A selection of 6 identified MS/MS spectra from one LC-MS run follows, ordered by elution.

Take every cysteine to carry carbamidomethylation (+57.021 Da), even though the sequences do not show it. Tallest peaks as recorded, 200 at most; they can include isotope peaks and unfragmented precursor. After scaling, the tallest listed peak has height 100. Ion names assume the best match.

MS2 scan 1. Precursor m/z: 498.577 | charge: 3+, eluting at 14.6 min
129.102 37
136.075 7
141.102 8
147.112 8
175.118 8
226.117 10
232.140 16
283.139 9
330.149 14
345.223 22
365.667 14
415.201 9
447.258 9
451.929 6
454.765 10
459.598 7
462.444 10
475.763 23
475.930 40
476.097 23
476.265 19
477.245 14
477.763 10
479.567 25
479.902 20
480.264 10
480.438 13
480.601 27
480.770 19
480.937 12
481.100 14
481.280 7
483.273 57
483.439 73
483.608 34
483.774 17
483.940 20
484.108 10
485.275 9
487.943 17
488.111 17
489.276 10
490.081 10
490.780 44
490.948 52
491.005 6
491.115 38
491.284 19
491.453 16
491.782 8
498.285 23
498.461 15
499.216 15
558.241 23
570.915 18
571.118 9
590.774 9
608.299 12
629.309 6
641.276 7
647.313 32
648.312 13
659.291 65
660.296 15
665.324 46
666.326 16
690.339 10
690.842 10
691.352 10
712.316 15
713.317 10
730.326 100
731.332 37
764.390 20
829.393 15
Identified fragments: 147.112 y(1) +K | 558.241 y(4) +NCH | 659.291 y(5) +T | 330.149 y(5)^2 | 730.326 y(6) +A | 365.667 y(6)^2 | 829.393 y(7) +V | 415.201 y(7)^2 | 590.774 y(10)^2 +YST | 477.245 b(3) +K[+114.0429]AY | 665.324 b(5) +ST | 764.390 b(6) +V | 129.102 y(1)-H2O | 641.276 y(5)-H2O | 712.316 y(6)-H2O | 647.313 b(5)-H2O | 136.075 imm. Y | 648.312 b(5)-H2O 13C | 660.296 y(5) 13C | 666.326 b(5) 13C | 713.317 y(6)-H2O 13C | 731.332 y(6) 13C
Peptide candidates:
#1 K[+114.0429]AYSTVATNCHK (prob. 99%)
Cleavages seen: 7 of 11; Protein: Titin (Ttn, A2ASS6); Neutral mass: 1492.709 Da

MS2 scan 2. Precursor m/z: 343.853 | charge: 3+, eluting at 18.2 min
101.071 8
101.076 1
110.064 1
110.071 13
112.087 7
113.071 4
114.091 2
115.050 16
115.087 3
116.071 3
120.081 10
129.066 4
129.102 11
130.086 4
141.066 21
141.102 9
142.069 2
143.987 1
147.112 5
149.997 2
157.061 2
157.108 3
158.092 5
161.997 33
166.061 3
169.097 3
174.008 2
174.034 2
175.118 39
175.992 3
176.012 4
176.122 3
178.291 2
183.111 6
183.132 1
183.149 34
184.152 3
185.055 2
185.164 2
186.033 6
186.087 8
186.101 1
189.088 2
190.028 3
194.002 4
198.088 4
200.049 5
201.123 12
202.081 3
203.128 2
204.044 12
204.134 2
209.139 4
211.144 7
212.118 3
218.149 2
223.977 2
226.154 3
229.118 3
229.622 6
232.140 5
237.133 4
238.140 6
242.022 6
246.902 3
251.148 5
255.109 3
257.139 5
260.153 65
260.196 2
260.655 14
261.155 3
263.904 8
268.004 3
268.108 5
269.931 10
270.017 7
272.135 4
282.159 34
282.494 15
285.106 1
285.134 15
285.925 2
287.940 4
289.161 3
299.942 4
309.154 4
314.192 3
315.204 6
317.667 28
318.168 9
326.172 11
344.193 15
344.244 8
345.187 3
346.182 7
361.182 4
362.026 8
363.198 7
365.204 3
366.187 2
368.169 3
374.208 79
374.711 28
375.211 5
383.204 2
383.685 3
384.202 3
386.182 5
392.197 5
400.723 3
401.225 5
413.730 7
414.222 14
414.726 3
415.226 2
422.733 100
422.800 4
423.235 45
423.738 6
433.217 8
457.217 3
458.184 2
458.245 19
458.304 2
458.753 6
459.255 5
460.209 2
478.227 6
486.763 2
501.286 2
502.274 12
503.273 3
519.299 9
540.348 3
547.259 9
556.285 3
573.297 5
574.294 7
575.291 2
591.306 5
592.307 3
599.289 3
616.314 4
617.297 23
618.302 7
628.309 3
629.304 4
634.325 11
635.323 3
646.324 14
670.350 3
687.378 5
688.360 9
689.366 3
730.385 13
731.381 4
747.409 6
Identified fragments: 175.118 y(1) +R | 688.360 y(6) | 422.733 y(7)^2 +R | 282.159 y(7)^3 | 486.763 y(9)^2 +GA | 115.050 b(2) +GG | 186.087 b(3) +A | 556.285 b(6) +RVD | 157.108 y(1)-H2O | 272.135 y(2)-H2O | 670.350 y(6)-H2O | 413.730 y(7)-H2O^2 | 414.222 y(7)-NH3^2 | 158.092 a(3) | 112.087 imm. R-NH3 | 176.122 y(1) 13C | 282.494 y(7)^3 13C | 414.726 y(7)-NH3^2 13C | 415.226 y(7)-NH3^2 13C2 | 423.235 y(7)^2 13C | 423.738 y(7)^2 13C2 | 689.366 y(6) 13C
Peptide candidates:
#1 GGARVDALDR (prob. 85%)
#2 other (prob. 15%)
Cleavages seen: 6 of 9; Protein: Ankyrin repeat domain-containing protein 54 (Ankrd54, Q91WK7); Neutral mass: 1028.537 Da
Probable co-eluting peptide: TFHVNSGNR [z=3] - 289.161 y(2) | 346.182 y(3) | 386.182 b(3) | 433.217 y(4) | 547.259 y(5) | 599.289 b(5) | 646.324 y(6)

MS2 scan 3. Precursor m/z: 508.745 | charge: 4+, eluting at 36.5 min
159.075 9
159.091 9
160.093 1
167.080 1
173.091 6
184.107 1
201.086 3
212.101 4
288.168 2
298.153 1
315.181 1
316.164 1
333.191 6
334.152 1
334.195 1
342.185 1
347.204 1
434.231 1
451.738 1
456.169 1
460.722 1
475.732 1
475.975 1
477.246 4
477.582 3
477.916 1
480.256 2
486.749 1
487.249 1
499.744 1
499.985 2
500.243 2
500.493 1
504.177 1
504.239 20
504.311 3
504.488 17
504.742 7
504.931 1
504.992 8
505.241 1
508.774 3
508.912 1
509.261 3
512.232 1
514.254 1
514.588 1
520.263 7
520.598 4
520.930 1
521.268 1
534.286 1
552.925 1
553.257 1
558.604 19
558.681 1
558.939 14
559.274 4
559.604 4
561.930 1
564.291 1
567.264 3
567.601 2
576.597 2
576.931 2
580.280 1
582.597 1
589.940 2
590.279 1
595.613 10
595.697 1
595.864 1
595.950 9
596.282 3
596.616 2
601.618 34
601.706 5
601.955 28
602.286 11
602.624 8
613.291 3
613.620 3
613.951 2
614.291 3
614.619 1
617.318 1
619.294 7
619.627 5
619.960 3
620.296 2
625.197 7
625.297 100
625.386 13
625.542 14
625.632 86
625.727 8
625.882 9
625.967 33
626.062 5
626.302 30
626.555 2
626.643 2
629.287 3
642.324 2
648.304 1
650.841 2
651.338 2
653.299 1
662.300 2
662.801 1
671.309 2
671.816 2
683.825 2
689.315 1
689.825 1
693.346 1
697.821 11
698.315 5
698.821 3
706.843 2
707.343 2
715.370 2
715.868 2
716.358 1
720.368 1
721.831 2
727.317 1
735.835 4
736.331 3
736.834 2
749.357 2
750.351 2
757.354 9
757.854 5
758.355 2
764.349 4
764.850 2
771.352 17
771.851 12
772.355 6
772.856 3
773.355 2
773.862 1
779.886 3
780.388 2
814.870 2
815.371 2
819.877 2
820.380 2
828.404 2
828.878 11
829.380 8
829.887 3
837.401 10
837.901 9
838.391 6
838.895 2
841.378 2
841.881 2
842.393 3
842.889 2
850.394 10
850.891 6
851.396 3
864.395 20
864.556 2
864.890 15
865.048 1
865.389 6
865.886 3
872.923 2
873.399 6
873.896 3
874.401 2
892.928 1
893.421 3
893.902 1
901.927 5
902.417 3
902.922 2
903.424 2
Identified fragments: 333.191 y(2) +WK | 480.256 y(3) +F | 617.318 y(4) +H | 451.738 y(6)^2 +RE | 650.841 y(9)^2 +RLE | 434.231 y(9)^3 | 715.370 y(10)^2 +E | 477.246 y(10)^3 | 779.886 y(11)^2 +E | 520.263 y(11)^3 | 837.401 y(12)^2 +D | 558.604 y(12)^3 | 901.927 y(13)^2 +E | 601.618 y(13)^3 | 625.297 y(14)^3 +A | 159.075 b(2) +GT | 850.394 b(14)^2 | 567.264 b(14)^3 | 629.287 b(15)^3 +W | 315.181 y(2)-H2O | 316.164 y(2)-NH3 | 564.291 y(8)-NH3^2 | 642.324 y(9)-NH3^2 | 706.843 y(10)-NH3^2 | 828.404 y(12)-H2O^2 | 828.878 y(12)-NH3^2 | 892.928 y(13)-H2O^2 | 893.421 y(13)-NH3^2 | 212.101 b(3)-H2O | 456.169 b(5)-H2O | 841.378 b(14)-H2O^2 | 504.239 prec-H2O^4 | 504.488 prec-NH3^4 | 173.091 int TA | 201.086 int AE | 334.152 int FW | 159.091 imm. W | 160.093 imm. W 13C | 334.195 y(2) 13C | 477.582 y(10)^3 13C | 477.916 y(10)^3 13C2 | 504.742 prec-NH3^4 13C | 504.992 prec-NH3^4 13C2 | 505.241 prec-NH3^4 13C3 | 520.598 y(11)^3 13C | 520.930 y(11)^3 13C2 | 521.268 y(11)^3 13C3 | 558.939 y(12)^3 13C | 559.274 y(12)^3 13C2 | 559.604 y(12)^3 13C3 | 567.601 b(14)^3 13C | 601.955 y(13)^3 13C | 602.286 y(13)^3 13C2 | 602.624 y(13)^3 13C3 | 625.632 y(14)^3 13C | 625.967 y(14)^3 13C2 | 626.302 y(14)^3 13C3 | 651.338 y(9)^2 13C | 707.343 y(10)-NH3^2 13C | 715.868 y(10)^2 13C | 780.388 y(11)^2 13C | 829.380 y(12)-NH3^2 13C | 829.887 y(12)-NH3^2 13C2 | 837.901 y(12)^2 13C | 841.881 b(14)-H2O^2 13C | 850.891 b(14)^2 13C | 851.396 b(14)^2 13C2
Peptide candidates:
#1 GTAEDEERLEREHFWK (prob. 99%)
Cleavages seen: 11 of 15; Protein: Carnosine N-methyltransferase (Carnmt1, Q80UY1); Neutral mass: 2030.951 Da

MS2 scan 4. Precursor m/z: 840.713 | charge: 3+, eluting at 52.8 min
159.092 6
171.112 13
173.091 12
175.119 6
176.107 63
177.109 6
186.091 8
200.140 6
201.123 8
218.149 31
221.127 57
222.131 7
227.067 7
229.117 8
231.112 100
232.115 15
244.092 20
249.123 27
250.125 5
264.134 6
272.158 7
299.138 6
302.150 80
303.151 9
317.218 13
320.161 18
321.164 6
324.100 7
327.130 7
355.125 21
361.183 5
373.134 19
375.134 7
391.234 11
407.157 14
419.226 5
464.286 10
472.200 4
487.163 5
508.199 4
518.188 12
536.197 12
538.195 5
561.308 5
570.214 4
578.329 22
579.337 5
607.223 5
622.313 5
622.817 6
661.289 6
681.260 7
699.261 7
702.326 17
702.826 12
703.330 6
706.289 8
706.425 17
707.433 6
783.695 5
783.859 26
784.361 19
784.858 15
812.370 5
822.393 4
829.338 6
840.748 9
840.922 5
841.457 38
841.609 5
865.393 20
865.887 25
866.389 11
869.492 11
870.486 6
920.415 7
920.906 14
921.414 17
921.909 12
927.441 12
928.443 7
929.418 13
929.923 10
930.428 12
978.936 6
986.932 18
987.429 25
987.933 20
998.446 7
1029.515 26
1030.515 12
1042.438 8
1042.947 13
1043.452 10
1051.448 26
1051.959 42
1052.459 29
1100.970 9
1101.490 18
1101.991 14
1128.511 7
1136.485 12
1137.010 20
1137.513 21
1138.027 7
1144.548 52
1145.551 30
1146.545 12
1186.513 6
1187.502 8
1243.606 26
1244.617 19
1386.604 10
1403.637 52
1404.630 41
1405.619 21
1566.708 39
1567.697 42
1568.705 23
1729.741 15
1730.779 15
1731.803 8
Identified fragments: 218.149 y(2) +AK | 317.218 y(3) +V | 464.286 y(4) +F | 578.329 y(5) +N | 706.425 y(6) +K | 869.492 y(7) +Y | 1029.515 y(8) +C | 1144.548 y(9) +D | 1243.606 y(10) +V | 622.313 y(10)^2 | 1403.637 y(11) +C | 702.326 y(11)^2 | 1566.708 y(12) +Y | 783.859 y(12)^2 | 1729.741 y(13) +Y | 865.393 y(13)^2 | 929.418 y(14)^2 +Q | 986.932 y(15)^2 +D | 1051.448 y(16)^2 +E | 1100.970 y(17)^2 +V | 1136.485 y(18)^2 +A | 249.123 b(2) +FT | 320.161 b(3) +A | 419.226 b(4) +V | 1187.502 b(19)^2 | 200.140 y(2)-H2O | 201.123 y(2)-NH3 | 561.308 y(5)-NH3 | 1386.604 y(11)-NH3 | 920.415 y(14)-H2O^2 | 920.906 y(14)-NH3^2 | 1042.438 y(16)-H2O^2 | 1042.947 y(16)-NH3^2 | 231.112 b(2)-H2O | 302.150 b(3)-H2O | 221.127 a(2) | 391.234 a(4) | 171.112 int AV | 173.091 int TA | 229.117 int VE | 244.092 int DQ | 272.158 int TAV | 324.100 int YC | 355.125 int EDQ-H2O | 373.134 int EDQ | 375.134 int CVD | 407.157 int DQY | 472.200 int VEDQ | 487.163 int YYC | 536.197 int EDQY | 538.195 int YCVD | 222.131 a(2) 13C | 232.115 b(2)-H2O 13C | 250.125 b(2) 13C | 303.151 b(3)-H2O 13C | 321.164 b(3) 13C | 579.337 y(5) 13C | 622.817 y(10)^2 13C | 702.826 y(11)^2 13C | 703.330 y(11)^2 13C2 | 707.433 y(6) 13C | 784.361 y(12)^2 13C | 784.858 y(12)^2 13C2 | 865.887 y(13)^2 13C | 866.389 y(13)^2 13C2 | 921.414 y(14)-NH3^2 13C | 921.909 y(14)-NH3^2 13C2 | 929.923 y(14)^2 13C | 930.428 y(14)^2 13C2 | 987.429 y(15)^2 13C | 987.933 y(15)^2 13C2 | 1030.515 y(8) 13C | 1043.452 y(16)-NH3^2 13C | 1145.551 y(9) 13C | 1146.545 y(9) 13C2 | 1244.617 y(10) 13C | 1404.630 y(11) 13C
Peptide candidates:
#1 FTAVEDQYYCVDCYKNFVAK (prob. 99%)
Cleavages seen: 18 of 19; Protein: Four and a half LIM domains protein 1 (Fhl1, P97447); Neutral mass: 2519.117 Da

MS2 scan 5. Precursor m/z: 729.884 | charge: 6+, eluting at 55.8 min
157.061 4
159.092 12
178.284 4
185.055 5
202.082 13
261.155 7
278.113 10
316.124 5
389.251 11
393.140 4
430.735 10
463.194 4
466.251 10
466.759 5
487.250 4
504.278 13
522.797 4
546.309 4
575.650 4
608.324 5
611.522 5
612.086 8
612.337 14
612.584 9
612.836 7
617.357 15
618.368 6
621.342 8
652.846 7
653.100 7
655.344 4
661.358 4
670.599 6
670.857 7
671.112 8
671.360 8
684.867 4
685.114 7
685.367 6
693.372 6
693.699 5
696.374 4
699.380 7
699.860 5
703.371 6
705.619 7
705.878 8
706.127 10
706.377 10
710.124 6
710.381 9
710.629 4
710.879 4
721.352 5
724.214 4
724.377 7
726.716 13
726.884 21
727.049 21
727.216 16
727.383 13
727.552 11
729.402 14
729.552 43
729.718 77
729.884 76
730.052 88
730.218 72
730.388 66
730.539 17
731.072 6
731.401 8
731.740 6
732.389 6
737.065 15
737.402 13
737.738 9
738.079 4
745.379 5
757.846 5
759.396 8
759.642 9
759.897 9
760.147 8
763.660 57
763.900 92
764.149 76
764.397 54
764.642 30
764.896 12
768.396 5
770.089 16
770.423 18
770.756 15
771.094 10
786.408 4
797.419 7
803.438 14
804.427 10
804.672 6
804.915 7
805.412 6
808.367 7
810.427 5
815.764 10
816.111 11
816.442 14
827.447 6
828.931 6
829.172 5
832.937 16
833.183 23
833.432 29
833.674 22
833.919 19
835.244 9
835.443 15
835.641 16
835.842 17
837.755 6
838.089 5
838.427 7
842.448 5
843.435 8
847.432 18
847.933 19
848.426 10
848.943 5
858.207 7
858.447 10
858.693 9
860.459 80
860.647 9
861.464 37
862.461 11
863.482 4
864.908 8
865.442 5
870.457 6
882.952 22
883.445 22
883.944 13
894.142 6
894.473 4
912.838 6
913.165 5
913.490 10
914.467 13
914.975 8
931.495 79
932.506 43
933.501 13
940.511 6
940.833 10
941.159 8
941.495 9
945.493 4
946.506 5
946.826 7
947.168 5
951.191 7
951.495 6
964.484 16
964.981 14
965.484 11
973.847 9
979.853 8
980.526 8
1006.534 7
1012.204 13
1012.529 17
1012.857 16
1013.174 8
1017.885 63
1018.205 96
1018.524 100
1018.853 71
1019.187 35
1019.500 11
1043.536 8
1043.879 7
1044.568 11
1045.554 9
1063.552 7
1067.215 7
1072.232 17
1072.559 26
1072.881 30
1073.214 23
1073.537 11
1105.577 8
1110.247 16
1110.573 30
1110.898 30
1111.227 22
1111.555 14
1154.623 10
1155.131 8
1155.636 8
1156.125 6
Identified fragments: 261.155 y(2) +NK | 389.251 y(3) +K | 504.278 y(4) +D | 617.357 y(5) +L | 803.438 y(6) +W | 860.459 y(7) +G | 430.735 y(7)^2 | 931.495 y(8) +A | 466.251 y(8)^2 | 1044.568 y(9) +I | 522.797 y(9)^2 | 661.358 y(11)^2 +YN | 768.396 y(13)^2 +VD | 847.432 y(15)^2 +GT | 882.952 y(16)^2 +A | 964.484 y(17)^2 +Y | 837.755 y(22)^3 | 202.082 b(2) +SN | 316.124 b(3) +N | 463.194 b(4) +F | 1018.524 b(28)^3 | 487.250 y(4)-NH3 | 786.408 y(6)-NH3 | 842.448 y(7)-H2O | 843.435 y(7)-NH3 | 914.467 y(8)-NH3 | 652.846 y(11)-NH3^2 | 759.396 y(13)-H2O^2 | 185.055 b(2)-NH3 | 655.344 b(12)-H2O^2 | 726.884 prec-H2O^6 | 727.049 prec-NH3^6 | 393.140 int DYN | 159.092 imm. W | 727.216 prec-NH3^6 13C | 727.383 prec-NH3^6 13C2 | 727.552 prec-NH3^6 13C3 | 759.897 y(13)-H2O^2 13C | 838.089 y(22)^3 13C | 838.427 y(22)^3 13C2 | 847.933 y(15)^2 13C | 861.464 y(7) 13C | 862.461 y(7) 13C2 | 932.506 y(8) 13C | 933.501 y(8) 13C2 | 964.981 y(17)^2 13C | 965.484 y(17)^2 13C2 | 1018.853 b(28)^3 13C | 1019.187 b(28)^3 13C2
Peptide candidates:
#1 SNNFQKPKPTKGKAEAHFSLVHYAGTVDYNIAGWLDKNK (prob. 90%)
Cleavages seen: 17 of 38; Protein: Myosin, heavy polypeptide 13, skeletal muscle (Myh13, B1AR69); Neutral mass: 4373.260 Da

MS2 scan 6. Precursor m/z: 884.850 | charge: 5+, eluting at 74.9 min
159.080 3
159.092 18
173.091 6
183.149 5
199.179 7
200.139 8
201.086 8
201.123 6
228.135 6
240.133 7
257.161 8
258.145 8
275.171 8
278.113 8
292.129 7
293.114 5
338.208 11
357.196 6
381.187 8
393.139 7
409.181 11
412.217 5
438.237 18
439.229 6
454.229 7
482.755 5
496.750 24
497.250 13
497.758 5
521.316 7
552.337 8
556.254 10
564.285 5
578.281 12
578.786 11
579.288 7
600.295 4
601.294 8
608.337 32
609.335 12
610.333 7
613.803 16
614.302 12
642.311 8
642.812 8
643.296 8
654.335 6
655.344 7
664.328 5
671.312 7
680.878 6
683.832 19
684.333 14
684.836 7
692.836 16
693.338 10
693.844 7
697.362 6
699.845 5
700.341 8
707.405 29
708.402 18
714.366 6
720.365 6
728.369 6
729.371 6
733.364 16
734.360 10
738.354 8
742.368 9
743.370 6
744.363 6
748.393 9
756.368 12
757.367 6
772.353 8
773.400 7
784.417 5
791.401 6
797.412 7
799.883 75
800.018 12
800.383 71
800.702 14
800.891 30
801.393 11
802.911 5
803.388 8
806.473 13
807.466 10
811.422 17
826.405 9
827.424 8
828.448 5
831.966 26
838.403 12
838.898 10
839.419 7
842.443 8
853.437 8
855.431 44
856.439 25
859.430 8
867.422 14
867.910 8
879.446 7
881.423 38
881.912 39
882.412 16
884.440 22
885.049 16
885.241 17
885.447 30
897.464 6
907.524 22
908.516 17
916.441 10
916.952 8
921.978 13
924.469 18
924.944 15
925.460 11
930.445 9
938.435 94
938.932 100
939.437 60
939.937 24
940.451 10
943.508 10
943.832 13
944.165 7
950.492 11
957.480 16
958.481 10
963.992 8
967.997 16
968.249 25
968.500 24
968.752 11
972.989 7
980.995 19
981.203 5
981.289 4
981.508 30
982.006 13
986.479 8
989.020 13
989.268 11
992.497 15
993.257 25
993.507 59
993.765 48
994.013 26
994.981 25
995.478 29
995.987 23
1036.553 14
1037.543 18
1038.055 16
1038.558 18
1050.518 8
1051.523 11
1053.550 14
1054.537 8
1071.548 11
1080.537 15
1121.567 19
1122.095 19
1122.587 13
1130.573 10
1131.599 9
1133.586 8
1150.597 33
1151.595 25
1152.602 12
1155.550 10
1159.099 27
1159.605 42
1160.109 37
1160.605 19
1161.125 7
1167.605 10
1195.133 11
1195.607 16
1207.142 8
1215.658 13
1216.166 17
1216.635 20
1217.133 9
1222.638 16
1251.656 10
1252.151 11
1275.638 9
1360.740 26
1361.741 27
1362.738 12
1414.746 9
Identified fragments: 275.171 y(2) +QK | 438.237 y(3) +Y | 608.337 y(5) +GL | 707.405 y(6) +V | 806.473 y(7) +V | 907.524 y(8) +T | 1036.553 y(9) +E | 1150.597 y(10) +N | 1360.740 y(12) +PL | 680.878 y(12)^2 | 654.335 y(17)^3 | 1037.543 y(18)^2 +L | 1159.099 y(20)^2 +GW | 201.086 b(2) +AE | 409.181 b(4) +AH | 556.254 b(5) +F | 643.296 b(6) +S | 756.368 b(7) +L | 699.845 b(13)^2 | 257.161 y(2)-H2O | 258.145 y(2)-NH3 | 1133.586 y(10)-NH3 | 729.371 y(13)-H2O^2 | 1122.095 y(19)-NH3^2 | 738.354 b(7)-H2O | 173.091 a(2) | 381.187 a(4) | 728.369 a(7) | 292.129 int YAG | 393.139 int DYN | 454.229 int PLNE | 159.092 imm. W | 609.335 y(5) 13C | 610.333 y(5) 13C2 | 700.341 b(13)^2 13C | 708.402 y(6) 13C | 757.367 b(7) 13C | 1122.587 y(19)-NH3^2 13C | 1151.595 y(10) 13C | 1152.602 y(10) 13C2 | 1159.605 y(20)^2 13C | 1160.109 y(20)^2 13C2 | 1160.605 y(20)^2 13C3 | 1361.741 y(12) 13C | 1362.738 y(12) 13C2
Peptide candidates:
#1 AEAHFSLIHYAGTVDYNITGWLDKNKDPLNETVVGLYQK (prob. 90%)
Cleavages seen: 18 of 38; Protein: Myosin-2 (Myh2, G3UW82); Neutral mass: 4419.214 Da

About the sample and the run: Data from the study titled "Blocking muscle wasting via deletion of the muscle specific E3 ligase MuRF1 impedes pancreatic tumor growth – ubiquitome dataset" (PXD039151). Species: Mus musculus. Conditions of this sample: material: tibialis anterior muscle (pooled); extract: diGly (K-ε-GG) ubiquitin remnant peptide enrichment. Digestion: trypsin. The instrument was Orbitrap Fusion Lumos, and the fragmentation method was HCD.